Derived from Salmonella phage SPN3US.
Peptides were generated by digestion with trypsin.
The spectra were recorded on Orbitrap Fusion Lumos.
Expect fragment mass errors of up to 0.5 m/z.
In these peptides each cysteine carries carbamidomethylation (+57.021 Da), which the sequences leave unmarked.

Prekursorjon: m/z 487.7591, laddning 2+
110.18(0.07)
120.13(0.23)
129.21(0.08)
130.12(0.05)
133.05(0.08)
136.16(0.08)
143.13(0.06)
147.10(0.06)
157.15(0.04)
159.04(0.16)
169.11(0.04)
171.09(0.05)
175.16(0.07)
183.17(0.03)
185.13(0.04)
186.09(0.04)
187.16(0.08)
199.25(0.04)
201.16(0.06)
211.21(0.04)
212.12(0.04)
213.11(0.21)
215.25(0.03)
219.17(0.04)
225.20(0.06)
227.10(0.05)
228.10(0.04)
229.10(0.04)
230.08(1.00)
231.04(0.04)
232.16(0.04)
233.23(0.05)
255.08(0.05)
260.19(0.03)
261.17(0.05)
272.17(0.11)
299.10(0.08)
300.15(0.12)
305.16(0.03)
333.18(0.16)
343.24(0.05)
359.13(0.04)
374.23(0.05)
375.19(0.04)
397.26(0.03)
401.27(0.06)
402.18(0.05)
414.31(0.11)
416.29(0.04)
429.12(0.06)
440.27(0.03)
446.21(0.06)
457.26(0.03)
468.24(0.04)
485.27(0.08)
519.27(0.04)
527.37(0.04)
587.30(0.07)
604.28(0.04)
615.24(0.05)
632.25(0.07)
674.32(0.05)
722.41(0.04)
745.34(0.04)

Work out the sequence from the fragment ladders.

Neutral precursor mass: 973.504 Da, from m/z 487.7591 at charge 2+.

y ions, from the C-terminus, starting at water plus a proton (19.018):
y1 133.05: +114.03 = N
y2 230.08: +97.03 = P
y3 343.24: +113.16 = L/I
Final y -> MH+: 631.27 = a gap, left open

b series, read from the N-terminus, beginning at a proton (1.007):
b2 300.15: +299.14 = possibly L/I + W
b3 414.31: +114.16 = N
b4 485.27: +70.96 = A
b5 632.25: +146.98 = F
b6 745.34: +113.09 = L/I
Spacing between the final b ion and MH+ minus water: 211.16 = possibly N + P

Combined: [gap 299.14]NAFLPN. These steps give only the mass of each gap. Any L could be I.

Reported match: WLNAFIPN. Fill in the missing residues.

299.14: WL, 299.163 by calculation
Peptide mass: 973.502 Da (calculated).

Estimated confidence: almost certain, 99%
Assigned peaks: imm(F) 120.13; y1 133.05; y2-17 213.11; y2 230.08; a2 272.17; b2 300.15; y3 343.24; b3-17 397.26; b3 414.31; a4 457.26; b4-17 468.24; b4 485.27; b5-17 615.24; b5 632.25; b6 745.34